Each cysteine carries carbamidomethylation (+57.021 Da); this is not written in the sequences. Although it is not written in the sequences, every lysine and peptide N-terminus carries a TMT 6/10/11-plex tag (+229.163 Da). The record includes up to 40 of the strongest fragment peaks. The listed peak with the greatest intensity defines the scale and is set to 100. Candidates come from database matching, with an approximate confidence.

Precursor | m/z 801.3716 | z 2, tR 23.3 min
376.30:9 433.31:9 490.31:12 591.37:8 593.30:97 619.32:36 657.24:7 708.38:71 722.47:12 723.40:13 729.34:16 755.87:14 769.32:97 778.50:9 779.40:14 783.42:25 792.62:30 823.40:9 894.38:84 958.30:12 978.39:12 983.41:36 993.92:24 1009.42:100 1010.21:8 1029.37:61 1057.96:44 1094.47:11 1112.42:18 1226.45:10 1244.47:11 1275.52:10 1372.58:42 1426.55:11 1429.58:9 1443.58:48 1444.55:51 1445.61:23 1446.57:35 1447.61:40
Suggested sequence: PYECDDCGK
Match confidence: high, 99%
Next best: none
Chemical formula: C61[13C]8H106N14[15N]2O23S2; Calculated mass: 1600.7267 Da; Error: +1.2 ppm; Bonds covered: 8 of 8; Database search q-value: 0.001
Assignments: 376.30 = y1, 433.31 = y2, 490.31 = b2, 591.37 = a3, 593.30 = y3, 619.32 = b3, 708.38 = y4, 779.40 = b4, 792.62 = prec-H2O++, 823.40 = y5, 894.38 = b5, 983.41 = y6, 1009.42 = b6, 1094.47 = y7-H2O, 1112.42 = y7, 1226.45 = b8, 1275.52 = y8

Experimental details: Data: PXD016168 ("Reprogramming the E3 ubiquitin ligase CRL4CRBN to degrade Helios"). Sample species: Homo sapiens. Sample conditions: run type: fraction series; strain: Jurkat; material: cells; health: T-cell acute lymphoblastic leukemia cell line; time: 4 hours; tmt channels: vehicle (DMSO) x3, ALV1 1 µM, ALV2 1 µM; fraction: 4. Digestion: trypsin. The peptide ions were fragmented by CID; the mass spectrometer was Orbitrap Fusion Lumos. Fragment masses are of low resolution, good to about 0.5 m/z.